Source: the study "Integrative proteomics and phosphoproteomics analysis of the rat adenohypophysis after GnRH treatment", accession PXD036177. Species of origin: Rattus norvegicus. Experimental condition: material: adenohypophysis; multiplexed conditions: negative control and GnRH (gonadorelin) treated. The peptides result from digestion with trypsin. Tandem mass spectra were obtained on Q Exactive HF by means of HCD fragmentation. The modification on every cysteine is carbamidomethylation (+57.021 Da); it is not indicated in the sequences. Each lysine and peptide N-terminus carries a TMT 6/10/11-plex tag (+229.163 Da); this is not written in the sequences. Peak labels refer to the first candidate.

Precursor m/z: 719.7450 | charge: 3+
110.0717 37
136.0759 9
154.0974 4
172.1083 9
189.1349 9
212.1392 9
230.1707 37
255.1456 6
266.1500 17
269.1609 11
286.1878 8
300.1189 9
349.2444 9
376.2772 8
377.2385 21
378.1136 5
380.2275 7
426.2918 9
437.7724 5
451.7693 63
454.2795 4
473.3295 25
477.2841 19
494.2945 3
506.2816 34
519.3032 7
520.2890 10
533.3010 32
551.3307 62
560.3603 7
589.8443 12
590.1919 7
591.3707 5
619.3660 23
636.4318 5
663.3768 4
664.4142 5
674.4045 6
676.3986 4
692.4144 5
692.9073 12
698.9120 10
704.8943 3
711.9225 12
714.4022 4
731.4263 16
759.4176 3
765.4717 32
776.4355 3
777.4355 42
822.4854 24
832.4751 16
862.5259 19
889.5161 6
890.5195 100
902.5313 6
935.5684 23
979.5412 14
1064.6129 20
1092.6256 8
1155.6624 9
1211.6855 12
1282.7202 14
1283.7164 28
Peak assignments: y1 +K (376.2772); y2 +P (473.3295); y3 +S (560.3603); y4 +N (674.4045); y5 +G (731.4263); y6 +T (832.4751); y7 +F (979.5412); y8 +L (1092.6256); b2 +PV (426.2918); b4 +PL (636.4318); b5 +E (765.4717); b6 +H (902.5313); b6²⁺ (451.7693); b7²⁺ +Y (533.3010); b8²⁺ +L (589.8443); b9²⁺ +F (663.3768); y5-NH3 (714.4022); b10-H2O²⁺ (704.8943); Imm-H (110.0717); Imm-Y (136.0759); cleaved tag (230.1707)
First choice: PVPLEHYLFTGNSPK (confidence 99%)
Error: +4.4 ppm
Intensity explained: 35%
Bonds covered: 12 of 14
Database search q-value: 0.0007
Precursor neutral mass: 2156.213 Da